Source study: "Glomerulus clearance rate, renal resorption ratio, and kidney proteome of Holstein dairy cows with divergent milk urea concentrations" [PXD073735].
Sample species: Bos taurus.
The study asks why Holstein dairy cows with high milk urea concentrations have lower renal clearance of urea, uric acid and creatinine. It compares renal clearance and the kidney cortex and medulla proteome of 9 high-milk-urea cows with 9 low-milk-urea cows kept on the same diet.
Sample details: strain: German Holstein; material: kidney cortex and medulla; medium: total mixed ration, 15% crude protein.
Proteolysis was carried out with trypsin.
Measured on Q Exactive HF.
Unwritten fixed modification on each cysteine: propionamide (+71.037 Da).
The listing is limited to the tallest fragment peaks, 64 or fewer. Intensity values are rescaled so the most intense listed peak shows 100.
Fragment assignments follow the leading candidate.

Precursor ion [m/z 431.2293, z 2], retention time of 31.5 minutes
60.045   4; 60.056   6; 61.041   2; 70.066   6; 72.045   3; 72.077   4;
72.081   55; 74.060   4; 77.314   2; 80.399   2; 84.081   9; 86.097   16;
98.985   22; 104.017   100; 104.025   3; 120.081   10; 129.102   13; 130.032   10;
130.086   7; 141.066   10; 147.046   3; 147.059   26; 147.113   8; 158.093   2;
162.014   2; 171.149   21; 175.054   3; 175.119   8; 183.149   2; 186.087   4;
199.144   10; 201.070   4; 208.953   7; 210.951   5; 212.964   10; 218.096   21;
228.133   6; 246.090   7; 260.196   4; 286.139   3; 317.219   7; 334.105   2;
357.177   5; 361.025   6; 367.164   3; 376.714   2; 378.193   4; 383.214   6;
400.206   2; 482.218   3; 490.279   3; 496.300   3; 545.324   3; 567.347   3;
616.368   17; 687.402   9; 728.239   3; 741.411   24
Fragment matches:
147.113	y1
260.196	y2
317.219	y3
545.324	y5
616.368	y6
687.402	y7
246.090	b2
129.102	y1-H2O
130.086	y1-NH3
147.059	a1
218.096	a2
286.139	internal DLG
357.177	internal ADLG
84.081	K-NH3 immonium
86.097	L/I immonium
Best match: CAADLGLK (very strong)
Calculated mass: 860.4426 Da | Precursor error: +1.7 ppm | Backbone bonds with an ion: 6 of 7 | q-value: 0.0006 | Residues the ladder does not order: D4-L5